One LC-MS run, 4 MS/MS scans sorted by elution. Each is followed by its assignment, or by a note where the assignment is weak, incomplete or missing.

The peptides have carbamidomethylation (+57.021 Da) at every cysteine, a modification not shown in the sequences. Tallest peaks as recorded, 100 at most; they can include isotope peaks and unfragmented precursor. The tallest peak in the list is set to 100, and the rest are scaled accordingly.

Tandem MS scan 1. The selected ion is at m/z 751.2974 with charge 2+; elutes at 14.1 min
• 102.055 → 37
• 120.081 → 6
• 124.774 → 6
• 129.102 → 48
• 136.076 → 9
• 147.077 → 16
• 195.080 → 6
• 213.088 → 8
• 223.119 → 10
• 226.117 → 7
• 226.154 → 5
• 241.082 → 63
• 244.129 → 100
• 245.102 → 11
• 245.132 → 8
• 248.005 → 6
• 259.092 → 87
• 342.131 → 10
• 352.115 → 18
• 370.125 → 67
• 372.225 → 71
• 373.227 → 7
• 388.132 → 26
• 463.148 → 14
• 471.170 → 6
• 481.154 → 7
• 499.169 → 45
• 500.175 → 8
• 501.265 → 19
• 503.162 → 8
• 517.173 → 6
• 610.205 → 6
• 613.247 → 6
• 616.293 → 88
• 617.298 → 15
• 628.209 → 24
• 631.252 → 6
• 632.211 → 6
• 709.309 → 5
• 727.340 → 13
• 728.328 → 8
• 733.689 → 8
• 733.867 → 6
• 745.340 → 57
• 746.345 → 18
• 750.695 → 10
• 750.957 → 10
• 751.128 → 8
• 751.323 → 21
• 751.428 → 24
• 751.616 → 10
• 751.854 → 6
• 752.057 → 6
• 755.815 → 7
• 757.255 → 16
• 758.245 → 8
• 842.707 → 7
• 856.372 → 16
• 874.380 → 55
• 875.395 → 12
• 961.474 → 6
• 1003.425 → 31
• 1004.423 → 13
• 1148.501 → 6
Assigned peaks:
616.293  y6
745.340  y7
874.380  y8
1003.425  y9
241.082  b2
370.125  b3
499.169  b4
628.209  b5
757.255  b6
856.372  y8-H2O
352.115  b3-H2O
481.154  b4-H2O
610.205  b5-H2O
213.088  a2
342.131  a3
471.170  a4
259.092  internal EE
102.055  Imm-E
500.175  b4+i
617.298  y6+i
746.345  y7+i
1004.423  y9+i
Best match: [-17.0265]-QEEEEEEQVPTDG
Chance of being right: 95%
Monoisotopic mass: 1500.5740 Da
Organism: Homo sapiens
Order not shown by the fragments: Q1-E2, Q8-G13

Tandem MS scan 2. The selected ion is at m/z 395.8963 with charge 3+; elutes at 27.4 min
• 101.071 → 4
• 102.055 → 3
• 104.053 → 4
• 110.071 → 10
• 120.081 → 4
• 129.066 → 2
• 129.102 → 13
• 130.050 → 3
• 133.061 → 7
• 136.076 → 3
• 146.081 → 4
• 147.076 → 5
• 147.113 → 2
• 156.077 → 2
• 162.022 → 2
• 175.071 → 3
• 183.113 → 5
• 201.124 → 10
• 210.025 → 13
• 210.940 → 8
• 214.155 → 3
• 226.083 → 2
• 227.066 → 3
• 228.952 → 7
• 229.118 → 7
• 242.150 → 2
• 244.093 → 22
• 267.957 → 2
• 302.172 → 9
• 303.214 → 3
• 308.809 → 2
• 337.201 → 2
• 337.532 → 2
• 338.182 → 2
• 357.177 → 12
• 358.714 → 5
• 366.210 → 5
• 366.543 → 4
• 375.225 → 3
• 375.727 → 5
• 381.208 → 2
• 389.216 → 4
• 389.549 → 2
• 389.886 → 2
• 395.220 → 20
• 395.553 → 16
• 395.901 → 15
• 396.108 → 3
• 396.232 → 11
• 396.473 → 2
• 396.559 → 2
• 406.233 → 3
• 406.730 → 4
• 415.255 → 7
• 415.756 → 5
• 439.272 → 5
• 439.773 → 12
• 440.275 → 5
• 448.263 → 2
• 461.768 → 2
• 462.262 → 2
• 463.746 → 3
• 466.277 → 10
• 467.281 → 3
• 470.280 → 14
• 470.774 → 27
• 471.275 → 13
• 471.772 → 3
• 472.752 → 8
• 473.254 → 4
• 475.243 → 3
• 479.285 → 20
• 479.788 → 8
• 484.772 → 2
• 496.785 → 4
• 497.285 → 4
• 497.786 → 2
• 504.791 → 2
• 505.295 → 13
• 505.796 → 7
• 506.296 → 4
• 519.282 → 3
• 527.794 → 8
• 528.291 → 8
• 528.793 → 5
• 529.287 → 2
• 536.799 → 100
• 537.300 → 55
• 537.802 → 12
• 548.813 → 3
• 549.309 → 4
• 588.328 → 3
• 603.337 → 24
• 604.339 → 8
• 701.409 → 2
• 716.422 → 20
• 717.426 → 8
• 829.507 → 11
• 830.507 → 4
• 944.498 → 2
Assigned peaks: none made
Best match: no confident match

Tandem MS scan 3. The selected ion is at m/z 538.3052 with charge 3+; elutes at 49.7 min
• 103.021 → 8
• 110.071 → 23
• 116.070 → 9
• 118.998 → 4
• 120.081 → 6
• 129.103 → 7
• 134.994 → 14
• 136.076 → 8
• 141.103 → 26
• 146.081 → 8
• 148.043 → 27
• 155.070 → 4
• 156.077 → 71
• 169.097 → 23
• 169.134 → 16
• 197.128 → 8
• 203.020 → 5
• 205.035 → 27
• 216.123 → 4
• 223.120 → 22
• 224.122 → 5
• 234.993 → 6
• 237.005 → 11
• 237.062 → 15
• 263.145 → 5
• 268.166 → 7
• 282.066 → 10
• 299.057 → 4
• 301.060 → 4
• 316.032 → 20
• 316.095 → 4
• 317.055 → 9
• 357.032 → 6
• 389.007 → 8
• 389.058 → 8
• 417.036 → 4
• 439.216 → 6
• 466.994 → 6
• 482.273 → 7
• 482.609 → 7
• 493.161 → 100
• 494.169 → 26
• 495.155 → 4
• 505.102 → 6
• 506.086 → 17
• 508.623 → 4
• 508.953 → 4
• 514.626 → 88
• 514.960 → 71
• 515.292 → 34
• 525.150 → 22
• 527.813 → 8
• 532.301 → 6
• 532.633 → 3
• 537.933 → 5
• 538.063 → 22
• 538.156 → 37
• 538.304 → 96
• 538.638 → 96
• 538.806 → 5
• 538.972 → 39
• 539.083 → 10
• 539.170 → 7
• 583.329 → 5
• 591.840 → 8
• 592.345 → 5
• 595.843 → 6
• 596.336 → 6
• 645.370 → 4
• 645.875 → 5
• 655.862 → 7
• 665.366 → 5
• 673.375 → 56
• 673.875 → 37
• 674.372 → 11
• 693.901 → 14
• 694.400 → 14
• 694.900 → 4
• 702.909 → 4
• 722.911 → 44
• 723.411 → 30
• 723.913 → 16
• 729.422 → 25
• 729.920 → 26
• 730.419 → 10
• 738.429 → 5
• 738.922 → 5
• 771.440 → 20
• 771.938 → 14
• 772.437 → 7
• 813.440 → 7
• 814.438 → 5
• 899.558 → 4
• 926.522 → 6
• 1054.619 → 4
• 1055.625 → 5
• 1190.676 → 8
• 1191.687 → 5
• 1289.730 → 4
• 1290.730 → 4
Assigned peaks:
156.077  y1
813.440  y6
926.522  y7
1054.619  y8
527.813  y8^2
591.840  y9^2
673.375  y10^2
722.911  y11^2
482.273  y11^3
771.440  y12^2
514.626  y12^3
169.097  b2
268.166  b3
665.366  b11^2
729.422  b12^2
583.329  y9-NH3^2
141.103  a2
532.301  parent-H2O^3
538.304  parent^3
110.071  Imm-H
136.076  Imm-Y
482.609  y11^3+i
514.960  y12^3+i
515.292  y12^3+2i
532.633  parent-H2O^3+i
538.638  parent^3+i
538.972  parent^3+2i
592.345  y9^2+i
673.875  y10^2+i
674.372  y10^2+2i
723.411  y11^2+i
723.913  y11^2+2i
729.920  b12^2+i
730.419  b12^2+2i
771.938  y12^2+i
772.437  y12^2+2i
814.438  y6+i
1055.625  y8+i
Best match: APVYQKLLERMKH
Chance of being right: 99%
Monoisotopic mass: 1611.8919 Da
Organism: Homo sapiens
Order not shown by the fragments: L8-M11

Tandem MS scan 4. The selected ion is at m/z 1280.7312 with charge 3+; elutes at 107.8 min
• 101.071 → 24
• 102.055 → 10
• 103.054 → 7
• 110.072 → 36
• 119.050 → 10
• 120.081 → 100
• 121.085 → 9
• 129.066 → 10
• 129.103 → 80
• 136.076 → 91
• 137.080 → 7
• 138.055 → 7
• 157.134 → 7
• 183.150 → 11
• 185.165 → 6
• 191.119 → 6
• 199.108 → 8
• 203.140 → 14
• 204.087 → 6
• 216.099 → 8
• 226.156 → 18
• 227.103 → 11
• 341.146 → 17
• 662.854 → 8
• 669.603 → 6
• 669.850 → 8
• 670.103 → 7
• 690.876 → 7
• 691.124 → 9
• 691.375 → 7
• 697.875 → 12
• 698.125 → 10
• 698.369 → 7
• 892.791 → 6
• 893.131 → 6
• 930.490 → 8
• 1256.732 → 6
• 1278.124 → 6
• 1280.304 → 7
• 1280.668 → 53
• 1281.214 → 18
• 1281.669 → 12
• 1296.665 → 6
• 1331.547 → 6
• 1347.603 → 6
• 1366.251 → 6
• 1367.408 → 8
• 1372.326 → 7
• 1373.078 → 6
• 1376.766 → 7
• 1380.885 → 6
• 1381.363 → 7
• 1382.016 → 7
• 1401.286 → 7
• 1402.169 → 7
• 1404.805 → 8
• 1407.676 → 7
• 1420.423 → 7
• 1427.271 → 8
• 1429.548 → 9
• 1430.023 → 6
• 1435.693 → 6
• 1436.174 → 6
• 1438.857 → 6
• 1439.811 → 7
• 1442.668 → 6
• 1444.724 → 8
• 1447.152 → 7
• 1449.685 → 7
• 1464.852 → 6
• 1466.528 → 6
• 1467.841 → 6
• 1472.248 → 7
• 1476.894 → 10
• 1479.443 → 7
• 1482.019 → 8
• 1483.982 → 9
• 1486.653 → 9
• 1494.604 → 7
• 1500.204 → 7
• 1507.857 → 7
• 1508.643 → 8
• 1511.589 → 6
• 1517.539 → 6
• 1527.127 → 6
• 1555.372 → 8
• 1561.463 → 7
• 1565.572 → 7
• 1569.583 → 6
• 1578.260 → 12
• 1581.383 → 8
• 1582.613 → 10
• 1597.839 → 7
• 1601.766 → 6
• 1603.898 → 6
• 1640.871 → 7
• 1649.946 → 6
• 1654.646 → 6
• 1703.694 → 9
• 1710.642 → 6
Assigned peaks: none made
Best match: none found

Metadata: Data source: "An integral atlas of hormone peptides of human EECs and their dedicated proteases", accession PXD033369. Sample origin: Homo sapiens. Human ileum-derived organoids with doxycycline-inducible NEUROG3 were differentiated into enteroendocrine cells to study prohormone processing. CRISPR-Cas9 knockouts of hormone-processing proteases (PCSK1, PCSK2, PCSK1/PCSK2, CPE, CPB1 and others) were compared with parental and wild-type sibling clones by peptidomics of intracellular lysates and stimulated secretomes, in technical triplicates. Sample details: genotype: CPE knockout. The experiment did not involve protease digestion of the sample. The instrument in this experiment was Orbitrap Exploris 480.